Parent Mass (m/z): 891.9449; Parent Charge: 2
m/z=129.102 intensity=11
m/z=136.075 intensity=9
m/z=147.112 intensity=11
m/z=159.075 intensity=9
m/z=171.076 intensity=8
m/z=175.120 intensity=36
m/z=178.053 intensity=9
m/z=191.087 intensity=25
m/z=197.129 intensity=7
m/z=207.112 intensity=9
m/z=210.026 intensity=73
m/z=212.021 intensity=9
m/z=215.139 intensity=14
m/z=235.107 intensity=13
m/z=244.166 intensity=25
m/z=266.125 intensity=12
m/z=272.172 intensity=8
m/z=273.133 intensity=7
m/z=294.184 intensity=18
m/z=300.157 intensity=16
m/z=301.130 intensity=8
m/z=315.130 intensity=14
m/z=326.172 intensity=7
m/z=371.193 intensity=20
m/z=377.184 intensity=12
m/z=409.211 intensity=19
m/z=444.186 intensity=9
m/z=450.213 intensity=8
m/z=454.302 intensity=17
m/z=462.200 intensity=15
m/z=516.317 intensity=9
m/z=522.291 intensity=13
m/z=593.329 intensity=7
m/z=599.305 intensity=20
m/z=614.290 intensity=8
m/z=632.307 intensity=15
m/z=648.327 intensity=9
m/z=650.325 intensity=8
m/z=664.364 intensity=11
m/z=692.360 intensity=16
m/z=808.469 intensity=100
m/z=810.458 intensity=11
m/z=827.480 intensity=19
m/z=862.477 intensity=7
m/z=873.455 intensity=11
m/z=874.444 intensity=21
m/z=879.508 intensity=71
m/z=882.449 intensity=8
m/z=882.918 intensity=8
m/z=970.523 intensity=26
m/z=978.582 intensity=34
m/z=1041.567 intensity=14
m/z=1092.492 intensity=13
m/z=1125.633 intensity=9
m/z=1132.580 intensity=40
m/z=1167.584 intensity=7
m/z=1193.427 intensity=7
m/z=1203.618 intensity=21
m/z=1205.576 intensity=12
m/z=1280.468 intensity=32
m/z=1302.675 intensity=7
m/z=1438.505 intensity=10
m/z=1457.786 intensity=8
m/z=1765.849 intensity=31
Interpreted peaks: 129.10 (y1-H2O); 147.11 (y1); 244.17 (y2); 454.30 (y4); 1167.58 (y13)
Candidate: LAGTGTDSGPAGGTADPLPK - 60%
Neutral mass: 1781.875 Da

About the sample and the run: Taxonomy: Streptomyces rimosus subsp. rimosus. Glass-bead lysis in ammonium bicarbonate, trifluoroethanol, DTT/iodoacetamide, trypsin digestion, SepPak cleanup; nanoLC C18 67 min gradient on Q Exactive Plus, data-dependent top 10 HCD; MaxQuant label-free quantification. Sample details: material: cells. The protease here was trypsin. These are deconvoluted peaks, so an ion of higher charge, the precursor included, can appear at its 1+ m/z.